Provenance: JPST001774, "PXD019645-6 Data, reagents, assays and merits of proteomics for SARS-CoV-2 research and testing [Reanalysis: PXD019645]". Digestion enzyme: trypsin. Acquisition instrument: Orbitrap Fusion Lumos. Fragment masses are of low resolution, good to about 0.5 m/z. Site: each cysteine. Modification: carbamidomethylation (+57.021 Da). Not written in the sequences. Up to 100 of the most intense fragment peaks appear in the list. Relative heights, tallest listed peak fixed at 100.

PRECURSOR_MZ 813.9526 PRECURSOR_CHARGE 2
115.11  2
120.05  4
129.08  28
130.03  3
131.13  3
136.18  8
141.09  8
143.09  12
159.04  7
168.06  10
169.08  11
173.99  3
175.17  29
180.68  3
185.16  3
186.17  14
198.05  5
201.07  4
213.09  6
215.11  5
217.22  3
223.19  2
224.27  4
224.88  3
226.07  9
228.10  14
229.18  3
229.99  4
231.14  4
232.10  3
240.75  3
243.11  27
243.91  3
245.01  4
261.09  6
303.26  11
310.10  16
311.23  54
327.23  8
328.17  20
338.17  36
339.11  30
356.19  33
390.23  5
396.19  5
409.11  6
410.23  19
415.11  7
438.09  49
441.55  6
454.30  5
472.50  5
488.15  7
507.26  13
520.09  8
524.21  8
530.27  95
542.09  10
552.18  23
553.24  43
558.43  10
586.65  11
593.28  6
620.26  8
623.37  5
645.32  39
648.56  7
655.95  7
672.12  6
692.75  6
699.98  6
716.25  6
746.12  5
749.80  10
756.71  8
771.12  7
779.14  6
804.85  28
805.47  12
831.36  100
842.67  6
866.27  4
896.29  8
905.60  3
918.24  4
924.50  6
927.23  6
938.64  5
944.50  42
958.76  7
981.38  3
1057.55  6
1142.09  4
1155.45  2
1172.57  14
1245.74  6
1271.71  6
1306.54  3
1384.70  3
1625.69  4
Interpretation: QGGLVDLLWDGGLKR
Probability correct: 0.99
Modifications: none
Matched intensity: 57%
Neutral mass: 1625.891 Da
Marked peaks: 831.36: y7+ | 530.27: y5+ | 438.09: b5-NH3+ | 553.24: b6-NH3+ | 944.50: y8+ | 645.32: y6+ | 338.17: b4-H2O+ | 356.19: b4+ | 175.17: y1+ | 804.85: precursor-H2O++ | 243.11: b3+ | 552.18: b6-H2O+ | 328.17: a4+ | 1172.57: y10+ | 186.17: b2+ | 303.26: y2+ | 169.08: b2-NH3+ | 586.65: y10++ | 168.06: b2-H2O+ | 749.80: y14++ | 542.09: a6+ | 226.07: b3-NH3+ | 159.04: W immonium | 1271.71: y11+ | 1057.55: y9+ | 215.11: a3+ | 1306.54: b13-H2O+ | 1384.70: y12+